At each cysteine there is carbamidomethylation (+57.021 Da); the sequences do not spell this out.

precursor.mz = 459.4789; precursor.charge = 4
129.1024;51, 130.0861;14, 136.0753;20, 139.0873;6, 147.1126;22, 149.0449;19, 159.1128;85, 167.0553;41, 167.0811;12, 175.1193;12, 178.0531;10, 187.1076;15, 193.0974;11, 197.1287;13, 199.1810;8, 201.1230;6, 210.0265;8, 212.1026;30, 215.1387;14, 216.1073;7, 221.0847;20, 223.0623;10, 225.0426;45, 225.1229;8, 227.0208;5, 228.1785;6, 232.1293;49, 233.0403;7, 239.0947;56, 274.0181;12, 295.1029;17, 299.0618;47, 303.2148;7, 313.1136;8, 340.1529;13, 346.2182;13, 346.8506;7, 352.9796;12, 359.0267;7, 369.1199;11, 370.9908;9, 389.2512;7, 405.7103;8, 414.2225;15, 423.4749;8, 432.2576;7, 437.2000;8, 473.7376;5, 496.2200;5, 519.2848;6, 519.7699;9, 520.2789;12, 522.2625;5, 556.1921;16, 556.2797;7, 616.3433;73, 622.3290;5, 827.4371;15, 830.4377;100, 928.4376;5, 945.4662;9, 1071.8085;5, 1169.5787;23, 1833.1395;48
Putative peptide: M[Oxidation]M[Oxidation]NFIKPNPNPSEKR, 99%
Theoretical neutral mass: 1833.8866 Da
Mass error: -0.0 ppm
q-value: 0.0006
From protein: Peptidase family M1, membrane alanine aminopeptidase (Fjoh_1191, A5FKP8)
Protein positions: 578-592
Organism: Flavobacterium johnsoniae
Measured neutral mass: 1833.886 Da
Annotation: y5 (616.3433), b4 (556.1921), y7 2+ (414.2225), y7 (827.4371), y1 (175.1193), y9 2+ (519.7699), y7-NH3 2+ (405.7103), y2 (303.2148), y9 3+ (346.8506), y3 (432.2576), y4 (519.2848), b8-NH3 2+ (496.2200)

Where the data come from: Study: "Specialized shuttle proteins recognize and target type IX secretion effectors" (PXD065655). The sample material stems from Flavobacterium johnsoniae. The sample: strain: CJ1827 (streptomycin-resistant derivative of ATCC 17061); material: cell lysate; medium: Casitone Yeast Extract (CYE); extract: anti-GFP co-immunoprecipitation after DSSO cross-linking. Cleaved with trypsin. Analysis was carried out on Q Exactive Plus. Where isotope peaks gave a fragment's charge, it was converted to its singly charged m/z.